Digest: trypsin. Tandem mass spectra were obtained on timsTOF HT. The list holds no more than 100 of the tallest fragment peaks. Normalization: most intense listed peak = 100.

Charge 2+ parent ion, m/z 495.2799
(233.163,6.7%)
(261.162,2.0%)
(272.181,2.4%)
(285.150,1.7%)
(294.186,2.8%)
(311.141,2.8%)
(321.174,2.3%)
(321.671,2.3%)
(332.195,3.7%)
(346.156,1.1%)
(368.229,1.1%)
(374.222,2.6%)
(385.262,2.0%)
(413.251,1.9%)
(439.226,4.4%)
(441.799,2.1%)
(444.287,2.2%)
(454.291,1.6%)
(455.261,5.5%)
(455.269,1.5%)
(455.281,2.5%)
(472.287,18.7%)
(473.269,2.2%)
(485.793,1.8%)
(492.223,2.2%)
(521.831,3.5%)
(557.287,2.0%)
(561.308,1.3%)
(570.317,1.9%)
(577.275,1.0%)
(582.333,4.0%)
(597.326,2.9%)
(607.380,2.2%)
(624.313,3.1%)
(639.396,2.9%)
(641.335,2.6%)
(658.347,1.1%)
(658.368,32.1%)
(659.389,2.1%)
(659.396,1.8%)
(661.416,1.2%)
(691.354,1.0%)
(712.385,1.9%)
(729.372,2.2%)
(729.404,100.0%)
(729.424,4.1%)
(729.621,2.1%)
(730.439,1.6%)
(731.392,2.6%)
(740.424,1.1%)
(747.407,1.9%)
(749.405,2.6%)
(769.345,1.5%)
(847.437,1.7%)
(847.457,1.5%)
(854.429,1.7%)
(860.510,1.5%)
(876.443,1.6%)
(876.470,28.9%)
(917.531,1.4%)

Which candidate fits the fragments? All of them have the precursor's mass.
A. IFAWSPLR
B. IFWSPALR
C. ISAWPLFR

A = IFAWSPLR.

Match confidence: confident, 99%
Annotated peaks: 233.163 = a2 | 261.162 = b2 | 321.174 = y5-NH3 2+ | 332.195 = b3 | 368.229 = y3-NH3 | 385.262 = y3 | 455.261 = y4-NH3 | 472.287 = y4 | 492.223 = internal-FAWS | 641.335 = y5-NH3 | 658.368 = y5 | 712.385 = y6-NH3 | 729.404 = y6 | 876.470 = y7